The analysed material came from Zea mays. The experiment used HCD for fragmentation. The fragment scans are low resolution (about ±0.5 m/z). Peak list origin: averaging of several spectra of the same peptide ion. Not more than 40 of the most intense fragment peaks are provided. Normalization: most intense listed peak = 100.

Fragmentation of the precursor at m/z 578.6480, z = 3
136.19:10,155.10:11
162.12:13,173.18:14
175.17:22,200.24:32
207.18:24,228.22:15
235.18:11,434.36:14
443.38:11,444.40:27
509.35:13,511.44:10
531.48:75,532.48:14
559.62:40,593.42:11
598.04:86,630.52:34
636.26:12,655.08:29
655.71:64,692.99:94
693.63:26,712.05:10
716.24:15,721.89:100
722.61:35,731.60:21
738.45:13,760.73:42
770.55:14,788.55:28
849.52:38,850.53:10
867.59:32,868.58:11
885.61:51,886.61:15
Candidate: NLIHDQQPGTVSGVIR (99%)
Formula: C74H124N24O24; Monoisotopic mass: 1732.9220 Da; Explained intensity: 38%; Cleavages seen: 9 of 15; Order not fixed by the main ion series: N1-L2, I3-D5, G13-I15
Peaks accounted for:
136.19:10 (none),155.10:11 (none)
162.12:13 (none),173.18:14 (none)
175.17:22 (y1),200.24:32 (a2)
207.18:24 (none),228.22:15 (b2)
235.18:11 (none),434.36:14 (y9-H2O 2+)
443.38:11 (y9 2+),444.40:27 (y4)
509.35:13 (none),511.44:10 (none)
531.48:75 (y5),532.48:14 (y5 iso1)
559.62:40 (none),593.42:11 (b5)
598.04:86 (none),630.52:34 (y6)
636.26:12 (none),655.08:29 (none)
655.71:64 (none),692.99:94 (none)
693.63:26 (none),712.05:10 (none)
716.24:15 (none),721.89:100 (none)
722.61:35 (none),731.60:21 (y7)
738.45:13 (none),760.73:42 (none)
770.55:14 (y8-H2O),788.55:28 (y8)
849.52:38 (b7),850.53:10 (b7 iso1)
867.59:32 (none),868.58:11 (none)
885.61:51 (y9),886.61:15 (y9 iso1)